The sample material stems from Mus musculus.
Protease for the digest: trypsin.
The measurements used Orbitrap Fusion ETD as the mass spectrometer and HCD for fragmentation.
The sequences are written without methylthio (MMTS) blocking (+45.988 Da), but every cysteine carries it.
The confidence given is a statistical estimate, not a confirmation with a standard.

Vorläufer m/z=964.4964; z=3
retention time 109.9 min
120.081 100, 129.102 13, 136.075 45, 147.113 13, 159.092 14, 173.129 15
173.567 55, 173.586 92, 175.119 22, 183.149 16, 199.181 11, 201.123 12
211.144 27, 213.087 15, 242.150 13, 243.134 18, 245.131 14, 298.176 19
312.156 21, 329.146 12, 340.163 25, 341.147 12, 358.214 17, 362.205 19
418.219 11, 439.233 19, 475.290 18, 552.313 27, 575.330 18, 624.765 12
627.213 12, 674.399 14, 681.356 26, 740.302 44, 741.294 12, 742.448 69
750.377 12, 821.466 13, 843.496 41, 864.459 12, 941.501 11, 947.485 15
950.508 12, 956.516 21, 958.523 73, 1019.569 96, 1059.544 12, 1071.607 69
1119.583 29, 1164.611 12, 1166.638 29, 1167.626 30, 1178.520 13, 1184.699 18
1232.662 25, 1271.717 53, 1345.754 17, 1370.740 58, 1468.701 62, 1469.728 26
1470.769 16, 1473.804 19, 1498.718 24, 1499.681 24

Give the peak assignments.
120.081,immonium F
129.102,y1-H2O+
147.113,y1+
201.123,y2-NH3+
340.163,internal PNQ
362.205,y4+
439.233,internal PNQV
475.290,y5+
552.313,internal PNQVL
627.213,b5+
681.356,internal PNQVLE
740.302,b6+
742.448,y8+
843.496,y9+
941.501,y10-NH3+
958.523,y10+
1019.569,y20-NH3++
1071.607,y11+
1178.520,b10+
1184.699,y12+
1271.717,y13+

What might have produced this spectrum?
FMCAQLPNQVLESISIIDTPGILSGAK
Probability: 99%

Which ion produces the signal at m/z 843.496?
The m/z 843.496 peak is y9+, meaning the last 9 residues (TPGILSGAK), charge 1+.

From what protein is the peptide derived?
EH domain-containing protein 2 (Ehd2, Q8BH64), residues 136 to 162.